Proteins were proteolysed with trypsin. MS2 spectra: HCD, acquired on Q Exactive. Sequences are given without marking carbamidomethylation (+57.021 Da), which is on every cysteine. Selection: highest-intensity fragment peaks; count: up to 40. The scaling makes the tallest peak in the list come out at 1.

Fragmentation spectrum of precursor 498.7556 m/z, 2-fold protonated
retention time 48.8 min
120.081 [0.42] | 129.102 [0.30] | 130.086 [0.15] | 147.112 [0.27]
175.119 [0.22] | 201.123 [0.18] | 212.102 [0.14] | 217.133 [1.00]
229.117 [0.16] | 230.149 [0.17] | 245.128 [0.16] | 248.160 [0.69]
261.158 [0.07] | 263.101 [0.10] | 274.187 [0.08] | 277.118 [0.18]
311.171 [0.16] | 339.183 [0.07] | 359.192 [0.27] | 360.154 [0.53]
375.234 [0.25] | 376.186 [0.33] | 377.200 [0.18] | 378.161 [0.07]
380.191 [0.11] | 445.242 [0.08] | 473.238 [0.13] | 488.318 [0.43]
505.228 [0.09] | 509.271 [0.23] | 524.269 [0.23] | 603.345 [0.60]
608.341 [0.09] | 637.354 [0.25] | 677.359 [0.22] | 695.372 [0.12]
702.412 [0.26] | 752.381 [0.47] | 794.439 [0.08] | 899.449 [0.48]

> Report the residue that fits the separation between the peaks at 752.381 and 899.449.
It works out to 147.068, which fits phenylalanine (F) (residue mass 147.068).

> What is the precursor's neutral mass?
995.497 Da = 2 × (m/z − 1.00728).

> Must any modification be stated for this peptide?
No, nothing to report.

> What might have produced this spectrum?
PFDLFETK 99%

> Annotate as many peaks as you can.
120.081 imm. F; 129.102 y1-H2O; 130.086 y1-NH3; 147.112 y1; 201.123 DL-CO internal; 217.133 a2; 229.117 DL internal; 230.149 y2-H2O; 245.128 b2; 248.160 y2; 261.158 LF internal; 263.101 FD internal; 277.118 FE internal; 359.192 y3-H2O; 360.154 b3; 376.186 FDL internal; 377.200 y3; 445.242 a4; 473.238 b4; 505.228 DLFE internal; 524.269 y4; 637.354 y5; 752.381 y6; 899.449 y7

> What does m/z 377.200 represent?
The peak at m/z 377.200 is assigned to y3, which represents the last 3 residues (ETK), charge 1+.

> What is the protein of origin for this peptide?
Histidine kinase/HSP90-like ATPase domain-containing protein (BJF96_g10073, A0AA44W839), residues 322 to 329; it is shared, with other genes numbering 1.